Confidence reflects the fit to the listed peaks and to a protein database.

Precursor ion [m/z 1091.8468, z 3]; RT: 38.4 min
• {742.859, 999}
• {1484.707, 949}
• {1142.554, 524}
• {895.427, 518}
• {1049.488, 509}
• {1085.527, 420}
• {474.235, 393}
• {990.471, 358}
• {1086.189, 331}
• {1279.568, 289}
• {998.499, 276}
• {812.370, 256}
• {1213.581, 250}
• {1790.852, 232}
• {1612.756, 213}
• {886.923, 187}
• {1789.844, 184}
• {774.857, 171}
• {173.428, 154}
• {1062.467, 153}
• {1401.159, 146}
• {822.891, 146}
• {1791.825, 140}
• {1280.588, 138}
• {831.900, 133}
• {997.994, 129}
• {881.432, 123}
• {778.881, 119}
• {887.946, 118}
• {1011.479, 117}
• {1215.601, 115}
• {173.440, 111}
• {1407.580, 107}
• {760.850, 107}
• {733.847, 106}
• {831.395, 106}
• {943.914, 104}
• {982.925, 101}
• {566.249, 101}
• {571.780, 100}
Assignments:
474.235 → y4
1085.527 → y11
1142.554 → y12
571.780 → y12(2+)
1213.581 → y13
1484.707 → y16
742.859 → y16(2+)
1612.756 → y18
997.994 → y22(2+)
1011.479 → y33(3+)
1279.568 → b14
774.857 → b17(2+)
831.395 → b18(2+)
1789.844 → b20
895.427 → b20(2+)
733.847 → y16-H2O(2+)
822.891 → b18-NH3(2+)
886.923 → b20-NH3(2+)
1086.189 → precursor-NH3(3+)
831.900 → b18(2+)+i
998.499 → y22(2+)+i
1790.852 → b20+i
Best match: GPSGP[+15.9949]P[+15.9949]GPDGNKGEP[+15.9949]GVLGAP[+15.9949]GTAGP[+15.9949]SGPSGLP[+15.9949]GER
Certainty: speculative
Close rivals: GPSGP[+15.9949]P[+15.9949]GPDGNKGEP[+15.9949]GVLGAP[+15.9949]GTAGPSGP[+15.9949]SGLP[+15.9949]GER, speculative; GPSGPP[+15.9949]GP[+15.9949]DGNKGEP[+15.9949]GVLGAP[+15.9949]GTAGP[+15.9949]SGPSGLP[+15.9949]GER, speculative; GPSGPP[+15.9949]GP[+15.9949]DGNKGEP[+15.9949]GVLGAP[+15.9949]GTAGPSGP[+15.9949]SGLP[+15.9949]GER, speculative
Localization is not certain.
Observed mass: 3272.519 Da

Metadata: Species sampled: Sus scrofa. Sample conditions: material: small intestinal submucosa; treatment: decellularized (commercial). The digestion used trypsin. Instrument = Orbitrap Fusion.